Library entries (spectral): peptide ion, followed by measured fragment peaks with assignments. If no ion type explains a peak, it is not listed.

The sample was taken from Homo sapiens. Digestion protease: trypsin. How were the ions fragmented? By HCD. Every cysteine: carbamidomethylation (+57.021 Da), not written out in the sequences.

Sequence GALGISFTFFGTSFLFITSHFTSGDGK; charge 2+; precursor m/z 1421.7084
	(204.135 m/z, 276) "y2"
	(242.149 m/z, 177) "b3"
	(271.176 m/z, 312) "a4"
	(299.171 m/z, 966) "b4"
	(376.181 m/z, 179) "y4"
	(384.260 m/z, 454) "a5"
	(412.256 m/z, 226) "b5"
	(463.214 m/z, 381) "y5"
	(564.260 m/z, 543) "y6"
	(628.347 m/z, 161) "b7-H2O"
	(711.326 m/z, 469) "y7"
	(729.396 m/z, 294) "b8-H2O"
	(848.383 m/z, 517) "y8"
	(876.461 m/z, 229) "b9-H2O"
	(935.423 m/z, 533) "y9"
	(1036.469 m/z, 999) "y10"
	(1149.554 m/z, 513) "y11"
	(1216.093 m/z, 184) "y22(2+)"
	(1296.622 m/z, 642) "y12"
	(1409.702 m/z, 345) "y13"
	(1412.713 m/z, 236) "prec-H2O(2+)"
	(1413.191 m/z, 193) "prec-NH3(2+)"
	(1556.781 m/z, 307) "y14"
	(1643.797 m/z, 325) "y15"
	(1744.842 m/z, 195) "y16"
	(1801.872 m/z, 768) "y17"
	(1948.942 m/z, 463) "y18"
	(2096.028 m/z, 275) "y19"
	(2197.047 m/z, 225) "y20"
Confidence: secure, 99%

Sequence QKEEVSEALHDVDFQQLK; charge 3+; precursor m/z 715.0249
	(101.071 m/z, 351) "a1"
	(110.071 m/z, 738) "immonium H"
	(120.081 m/z, 621) "b2-H2O(2+)"
	(129.102 m/z, 999) "y1-H2O"
	(130.086 m/z, 206) "y1-NH3"
	(147.113 m/z, 347) "y1"
	(157.133 m/z, 227) "internal AL-CO"
	(185.128 m/z, 249) "internal AL"
	(239.150 m/z, 415) "b2-H2O"
	(240.133 m/z, 474) "b2-NH3"
	(260.196 m/z, 171) "y2"
	(369.176 m/z, 175) "b3-NH3"
	(565.285 m/z, 458) "y9(2+)"
	(663.382 m/z, 234) "y5"
	(709.022 m/z, 544) "prec-H2O(3+)"
	(709.354 m/z, 820) "prec-NH3(3+)"
	(765.382 m/z, 315) "y13(2+)"
	(814.913 m/z, 183) "y14(2+)"
	(877.479 m/z, 180) "y7"
	(943.960 m/z, 244) "y16(2+)"
	(992.505 m/z, 424) "y8"
	(1129.566 m/z, 238) "y9"
Confidence: secure, 99%

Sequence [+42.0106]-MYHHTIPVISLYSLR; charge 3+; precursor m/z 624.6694
	(110.071 m/z, 117) "immonium H"
	(136.076 m/z, 112) "immonium Y"
	(169.134 m/z, 634) "internal PV-CO"
	(173.129 m/z, 142) "internal IS-CO"
	(175.119 m/z, 205) "y1"
	(197.129 m/z, 363) "internal PV"
	(201.123 m/z, 104) "internal IS"
	(310.213 m/z, 59) "internal IPV"
	(347.642 m/z, 92) "b5-H2O(2+)"
	(356.647 m/z, 116) "b5(2+)"
	(358.208 m/z, 66) "y3-NH3"
	(375.235 m/z, 147) "y3"
	(413.189 m/z, 105) "b6(2+)"
	(474.180 m/z, 95) "b3"
	(538.298 m/z, 502) "y4"
	(583.244 m/z, 59) "a4"
	(611.240 m/z, 116) "b4"
	(651.383 m/z, 266) "y5"
	(694.276 m/z, 140) "b5-H2O"
	(712.287 m/z, 178) "b5"
	(738.415 m/z, 999) "y6"
	(807.361 m/z, 158) "b6-H2O"
	(825.371 m/z, 294) "b6"
	(851.499 m/z, 812) "y7"
	(950.567 m/z, 200) "y8"
	(1021.492 m/z, 72) "b8"
	(1047.620 m/z, 369) "y9"
Confidence: secure, 99%